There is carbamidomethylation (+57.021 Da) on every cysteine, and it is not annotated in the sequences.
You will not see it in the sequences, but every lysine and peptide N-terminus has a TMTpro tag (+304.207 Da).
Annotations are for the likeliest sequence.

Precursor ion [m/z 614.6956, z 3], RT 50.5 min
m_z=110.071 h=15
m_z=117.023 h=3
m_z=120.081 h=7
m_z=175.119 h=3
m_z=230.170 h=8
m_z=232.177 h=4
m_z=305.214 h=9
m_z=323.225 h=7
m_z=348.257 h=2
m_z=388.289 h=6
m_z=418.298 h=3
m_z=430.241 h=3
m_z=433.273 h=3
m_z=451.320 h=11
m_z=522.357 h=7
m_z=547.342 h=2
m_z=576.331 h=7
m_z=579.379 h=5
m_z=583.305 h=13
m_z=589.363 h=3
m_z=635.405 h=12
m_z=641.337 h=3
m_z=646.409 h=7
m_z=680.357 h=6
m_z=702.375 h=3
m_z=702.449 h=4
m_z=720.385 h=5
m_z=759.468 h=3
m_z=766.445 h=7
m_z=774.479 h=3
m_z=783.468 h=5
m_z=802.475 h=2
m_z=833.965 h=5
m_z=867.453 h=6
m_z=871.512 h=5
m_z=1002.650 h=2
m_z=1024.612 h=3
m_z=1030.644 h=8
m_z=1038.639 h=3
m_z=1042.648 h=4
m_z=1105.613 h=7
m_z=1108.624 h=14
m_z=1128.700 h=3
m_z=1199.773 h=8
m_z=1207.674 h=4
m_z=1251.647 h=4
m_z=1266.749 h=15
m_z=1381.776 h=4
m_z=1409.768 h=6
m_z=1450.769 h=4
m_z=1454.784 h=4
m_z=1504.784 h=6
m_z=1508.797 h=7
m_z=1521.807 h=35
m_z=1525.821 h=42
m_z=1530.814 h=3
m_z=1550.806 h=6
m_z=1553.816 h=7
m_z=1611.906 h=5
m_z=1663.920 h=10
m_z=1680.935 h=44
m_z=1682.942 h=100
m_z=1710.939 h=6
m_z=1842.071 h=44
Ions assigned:
ion	m/z
y1	451.320
y3	635.405
y9	1266.749
y10	1381.776
b3	576.331
b5	720.385
b6	867.453
b9	1207.674
y4-NH3	774.479
b5-H2O	702.375
parent	1842.071
F immonium	120.081
whole tag	305.214
Likeliest peptide: GVDGSFLARPSK
Probability correct: 90%
Theoretical neutral mass: 1841.0656 Da | Precursor error: -0.4 ppm | Share of listed intensity explained: 22% | Cleavages seen: 6 of 11 | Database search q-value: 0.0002 | Protein match: Tyrosine-protein phosphatase non-receptor type 11 (Ptpn11, P41499) | Organism: Rattus norvegicus | Neutral mass: 1841.065 Da | Order not fixed by the main ion series: G1-V2, G4-S5, L7-R9, P10-S11

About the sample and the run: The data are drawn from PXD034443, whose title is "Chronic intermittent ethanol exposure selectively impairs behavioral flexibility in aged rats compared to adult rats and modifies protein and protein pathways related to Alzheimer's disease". The sample comes from Rattus norvegicus. Sample conditions: material: hippocampus; time: aged (70 weeks old at start); tmt mix: ethanol gavage and water gavage rats; fraction: 12. Protease for the digest: trypsin. The mass spectrometer used for acquisition was Q Exactive HF.